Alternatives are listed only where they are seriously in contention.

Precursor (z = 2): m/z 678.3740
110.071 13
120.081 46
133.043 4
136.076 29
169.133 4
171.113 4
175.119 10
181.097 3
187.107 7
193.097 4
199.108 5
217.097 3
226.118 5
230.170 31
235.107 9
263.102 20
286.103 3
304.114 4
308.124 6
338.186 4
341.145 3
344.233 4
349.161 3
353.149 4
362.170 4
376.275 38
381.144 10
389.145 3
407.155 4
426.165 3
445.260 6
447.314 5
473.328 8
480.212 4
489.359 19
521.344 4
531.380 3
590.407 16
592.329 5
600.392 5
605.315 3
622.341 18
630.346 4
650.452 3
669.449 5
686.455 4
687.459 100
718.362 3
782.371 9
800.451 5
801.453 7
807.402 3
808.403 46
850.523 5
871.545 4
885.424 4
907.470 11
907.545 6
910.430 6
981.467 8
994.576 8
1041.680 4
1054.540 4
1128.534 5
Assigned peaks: 376.275 is y1; 489.359 is y2; 590.407 is y3; 687.459 is y4; 850.523 is y5; 907.545 is y6; 994.576 is y7; 263.102 is b2; 362.170 is b3; 669.449 is y4-H2O; 235.107 is a2; 171.113 is internal-PT-CO; 181.097 is internal-PT-H2O; 187.107 is internal-VS; 199.108 is internal-PT; 308.124 is internal-SGY; 120.081 is imm. F; 136.076 is imm. Y; 230.170 is tag ion
Top candidate: FDVSGYPTIK[TMT6plex]
Confidence: 50%
Not ruled out: FDVSGYPTLK[TMT6plex] (prob. 50%)
Precursor neutral mass: 1354.733 Da

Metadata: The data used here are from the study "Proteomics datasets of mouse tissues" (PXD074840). Sampled organism(s): Mus musculus. Conditions of this sample: strain: C57BL/6N; sex: male and female mixed in TMT set. For digestion, trypsin was used. Spectra were acquired by HCD fragmentation; the instrument was Orbitrap Exploris 240.